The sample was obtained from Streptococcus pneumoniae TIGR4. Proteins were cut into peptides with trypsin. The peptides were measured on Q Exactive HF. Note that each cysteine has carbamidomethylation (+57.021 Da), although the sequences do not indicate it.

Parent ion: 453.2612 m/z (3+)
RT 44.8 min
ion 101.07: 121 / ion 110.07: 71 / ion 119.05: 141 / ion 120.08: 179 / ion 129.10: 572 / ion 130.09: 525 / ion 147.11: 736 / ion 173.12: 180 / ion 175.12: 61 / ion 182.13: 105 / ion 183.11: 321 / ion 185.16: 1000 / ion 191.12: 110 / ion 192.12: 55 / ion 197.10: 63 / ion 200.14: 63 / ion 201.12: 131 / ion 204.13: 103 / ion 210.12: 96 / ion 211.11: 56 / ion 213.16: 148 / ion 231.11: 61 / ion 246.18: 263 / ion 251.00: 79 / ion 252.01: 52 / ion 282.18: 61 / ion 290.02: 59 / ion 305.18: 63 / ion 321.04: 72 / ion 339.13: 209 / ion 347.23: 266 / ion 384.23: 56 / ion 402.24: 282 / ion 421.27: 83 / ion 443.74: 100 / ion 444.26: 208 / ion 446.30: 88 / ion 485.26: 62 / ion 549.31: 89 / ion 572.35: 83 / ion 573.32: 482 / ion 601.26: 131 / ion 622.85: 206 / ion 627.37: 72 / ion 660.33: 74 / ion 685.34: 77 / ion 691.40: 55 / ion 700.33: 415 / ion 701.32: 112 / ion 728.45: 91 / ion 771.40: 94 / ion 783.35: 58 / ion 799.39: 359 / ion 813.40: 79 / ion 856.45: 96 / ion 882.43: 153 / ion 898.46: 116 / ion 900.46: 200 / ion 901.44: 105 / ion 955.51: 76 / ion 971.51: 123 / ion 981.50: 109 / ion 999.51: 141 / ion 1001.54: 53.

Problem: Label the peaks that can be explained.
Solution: 185.16: a2, 147.11: y1, 129.10: y1-H2O, 130.09: y1-NH3, 573.32: y10++, 402.24: y7++, 347.23: y3, 246.18: y2, 622.85: y11++, 213.16: b2, 446.30: y4, 813.40: b7

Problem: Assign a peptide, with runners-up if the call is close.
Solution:
1. LVGREEEVVTVK: confident, 99%

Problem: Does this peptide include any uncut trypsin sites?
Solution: Missed cleavages: 1; C-terminal to R4.

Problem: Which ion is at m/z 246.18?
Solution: The identity of the m/z 246.18 peak is y2: the last 2 residues (VK), charge 1+.